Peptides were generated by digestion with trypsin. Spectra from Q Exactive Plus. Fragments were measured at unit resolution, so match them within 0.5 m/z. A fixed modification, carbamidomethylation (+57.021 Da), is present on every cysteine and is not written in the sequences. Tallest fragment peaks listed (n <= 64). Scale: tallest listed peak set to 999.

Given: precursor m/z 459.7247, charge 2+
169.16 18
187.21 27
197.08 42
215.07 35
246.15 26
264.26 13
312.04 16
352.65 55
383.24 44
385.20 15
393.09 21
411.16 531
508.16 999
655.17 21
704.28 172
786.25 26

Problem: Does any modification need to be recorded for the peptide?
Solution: Yes. To report: oxidation on M6.

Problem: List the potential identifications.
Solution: TLPVPM[+15.9949]MN
Confidence: 95%

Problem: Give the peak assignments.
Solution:
m/z 187.21: a2+
m/z 197.08: b2-H2O+
m/z 215.07: b2+
m/z 246.15: y2-H2O+
m/z 312.04: b3+
m/z 383.24: a4+
m/z 411.16: b4+ or y3+
m/z 508.16: y4+
m/z 655.17: b6+
m/z 704.28: y6+
m/z 786.25: b7+

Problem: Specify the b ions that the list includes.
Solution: b2, b3, b6 and b7.